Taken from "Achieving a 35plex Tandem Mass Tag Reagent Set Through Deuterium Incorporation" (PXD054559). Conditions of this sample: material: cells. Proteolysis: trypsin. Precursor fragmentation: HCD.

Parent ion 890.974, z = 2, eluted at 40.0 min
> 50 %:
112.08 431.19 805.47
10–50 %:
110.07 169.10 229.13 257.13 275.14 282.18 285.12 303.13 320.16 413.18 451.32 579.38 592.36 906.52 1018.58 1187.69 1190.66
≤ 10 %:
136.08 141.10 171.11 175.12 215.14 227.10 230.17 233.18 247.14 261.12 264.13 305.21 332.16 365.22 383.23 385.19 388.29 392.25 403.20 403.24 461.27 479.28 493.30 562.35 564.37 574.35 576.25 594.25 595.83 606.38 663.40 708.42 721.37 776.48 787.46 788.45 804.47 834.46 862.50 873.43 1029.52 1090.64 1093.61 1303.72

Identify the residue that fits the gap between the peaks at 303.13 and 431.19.
The gap equals 128.06 and corresponds to glutamine (Q), which has a residue mass of 128.06.

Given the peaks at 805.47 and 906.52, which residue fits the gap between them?
Peak-to-peak difference 101.05; matches threonine (T), residue mass 101.05.

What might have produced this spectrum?
[+42.0106]-PYQYPALTPEQK[+304.2071]
Probability: 99%

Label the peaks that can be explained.
451.32: y1, 579.38: y2, 708.42: y3, 805.47: y4, 906.52: y5, 1090.64: y7, 1187.69: y8, 303.13: b2, 431.19: b3, 594.25: b4, 562.35: y2-NH3, 787.46: y4-H2O, 788.45: y4-NH3, 285.12: b2-H2O, 413.18: b3-H2O, 576.25: b4-H2O, 112.08: a1, 275.14: a2, 403.20: a3, 141.10: int(PA-CO), 169.10: int(PA), 215.14: int(LT), 227.10: int(PE), 261.12: int(YP), 282.18: int(PAL), 332.16: int(YPA), 383.23: int(PALT), 136.08: Y immonium, 305.21: whole tag

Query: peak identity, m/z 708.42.
m/z: 708.42 | Ion: y3 | Description: the last 3 residues (EQK), charge 1+

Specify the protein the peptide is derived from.
Fructose-bisphosphate aldolase A (ALDOA, P04075), residues 2 to 13.